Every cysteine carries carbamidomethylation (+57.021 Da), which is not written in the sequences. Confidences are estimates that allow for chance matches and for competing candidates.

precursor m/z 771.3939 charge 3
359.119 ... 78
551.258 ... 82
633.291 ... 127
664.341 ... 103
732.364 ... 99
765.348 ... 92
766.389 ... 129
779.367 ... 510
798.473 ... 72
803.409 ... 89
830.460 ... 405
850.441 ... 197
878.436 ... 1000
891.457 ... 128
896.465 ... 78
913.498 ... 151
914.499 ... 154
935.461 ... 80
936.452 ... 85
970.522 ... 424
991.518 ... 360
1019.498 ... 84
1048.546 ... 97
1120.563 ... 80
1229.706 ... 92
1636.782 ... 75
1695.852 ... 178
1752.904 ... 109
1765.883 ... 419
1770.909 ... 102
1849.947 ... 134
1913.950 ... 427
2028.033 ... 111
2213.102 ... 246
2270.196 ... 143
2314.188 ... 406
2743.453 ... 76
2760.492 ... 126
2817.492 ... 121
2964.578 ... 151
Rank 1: VGELFAYM[+15.9949]HYGVVPDILSSAK - 60%; else another sequence or form - 40%
Fragment assignments:
m/z 1913.950: y17
m/z 830.460: y8
m/z 2213.102: y20
m/z 1695.852: y15
m/z 1849.947: y17-CH4SO

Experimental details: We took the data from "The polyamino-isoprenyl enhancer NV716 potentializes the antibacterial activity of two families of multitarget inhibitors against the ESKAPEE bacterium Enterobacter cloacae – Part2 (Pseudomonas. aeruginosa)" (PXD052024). Derived from Pseudomonas aeruginosa BWHPSA046. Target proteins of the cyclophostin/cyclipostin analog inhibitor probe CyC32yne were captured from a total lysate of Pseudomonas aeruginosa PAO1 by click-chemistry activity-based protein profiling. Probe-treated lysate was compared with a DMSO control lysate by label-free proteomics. Sample details: strain: PAO1; material: total cell lysate; extract: streptavidin enrichment of desthiobiotin-clicked proteins. The protease here was trypsin. Tandem mass spectra were obtained on Q Exactive Plus. These are deconvoluted peaks, so an ion of higher charge, the precursor included, can appear at its 1+ m/z.